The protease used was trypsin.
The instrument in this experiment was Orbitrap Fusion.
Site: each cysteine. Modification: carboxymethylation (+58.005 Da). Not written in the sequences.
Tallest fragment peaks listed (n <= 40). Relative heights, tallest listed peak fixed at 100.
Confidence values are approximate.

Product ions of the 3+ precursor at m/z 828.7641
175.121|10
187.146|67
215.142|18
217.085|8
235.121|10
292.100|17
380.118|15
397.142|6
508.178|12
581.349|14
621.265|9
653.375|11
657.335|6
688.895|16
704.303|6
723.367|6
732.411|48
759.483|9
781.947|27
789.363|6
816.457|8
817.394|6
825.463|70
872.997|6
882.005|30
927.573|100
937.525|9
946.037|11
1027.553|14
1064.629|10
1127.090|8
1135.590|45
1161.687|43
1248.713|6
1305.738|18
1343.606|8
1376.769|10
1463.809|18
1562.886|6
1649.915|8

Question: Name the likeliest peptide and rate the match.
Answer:
1. TISEM[+31.9898]QLSVSAGSPHPATGTIIVR [probable]

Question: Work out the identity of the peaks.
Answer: [(175.121, "y1"), (187.146, "a2"), (215.142, "b2"), (217.085, "internal-SE"), (235.121, "internal-PH"), (292.100, "internal-M[+31.9898]Q"), (380.118, "internal-SEM[+31.9898]"), (508.178, "internal-SEM[+31.9898]Q"), (581.349, "y11++"), (653.375, "y13++"), (688.895, "y14++"), (704.303, "b6-H2O"), (732.411, "y15++"), (759.483, "y7"), (781.947, "y16++"), (816.457, "y17-H2O++"), (817.394, "b7-H2O"), (825.463, "y17++"), (872.997, "y18-H2O++"), (882.005, "y18++"), (927.573, "y9"), (937.525, "y19-NH3++"), (946.037, "y19++"), (1027.553, "y20++"), (1064.629, "y10"), (1135.590, "y22++"), (1161.687, "y11"), (1248.713, "y12"), (1305.738, "y13"), (1463.809, "y15"), (1562.886, "y16"), (1649.915, "y17")]

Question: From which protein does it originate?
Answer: C4a anaphylatoxin (A0A8D1JAI8), residues 439 to 462; number of other genes with the same peptide: 40.